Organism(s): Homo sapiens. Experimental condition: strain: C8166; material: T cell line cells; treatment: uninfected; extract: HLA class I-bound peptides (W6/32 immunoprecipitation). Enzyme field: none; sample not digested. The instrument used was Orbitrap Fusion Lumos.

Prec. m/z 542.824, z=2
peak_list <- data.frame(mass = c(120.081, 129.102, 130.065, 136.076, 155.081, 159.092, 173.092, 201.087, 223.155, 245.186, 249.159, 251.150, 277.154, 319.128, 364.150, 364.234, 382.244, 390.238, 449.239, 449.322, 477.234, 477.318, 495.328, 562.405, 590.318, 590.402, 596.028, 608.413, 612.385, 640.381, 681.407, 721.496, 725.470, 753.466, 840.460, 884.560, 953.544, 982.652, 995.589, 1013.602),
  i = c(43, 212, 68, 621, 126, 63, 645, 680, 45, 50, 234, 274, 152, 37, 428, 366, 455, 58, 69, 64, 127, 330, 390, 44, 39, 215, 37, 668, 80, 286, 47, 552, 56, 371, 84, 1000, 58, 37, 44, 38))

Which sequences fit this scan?
AEYLILHLI
Conf.: very strong, 99%

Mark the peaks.
245.19 = y(2), 382.24 = y(3), 495.33 = y(4), 608.41 = y(5), 721.50 = y(6), 884.56 = y(7), 1013.60 = y(8), 201.09 = b(2), 364.15 = b(3), 477.23 = b(4), 590.32 = b(5), 840.46 = b(7), 953.54 = b(8), 364.23 = y(3)-H2O, 477.32 = y(4)-H2O, 995.59 = y(8)-H2O, 173.09 = a(2), 449.24 = a(4), 223.16 = int(LH-CO), 249.16 = int(YL-CO), 251.15 = int(LH), 277.15 = int(YL), 390.24 = int(YLI), 136.08 = immonium Y

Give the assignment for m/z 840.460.
m/z 840.460 = b(7); the first 7 residues (AEYLILH), charge 1+.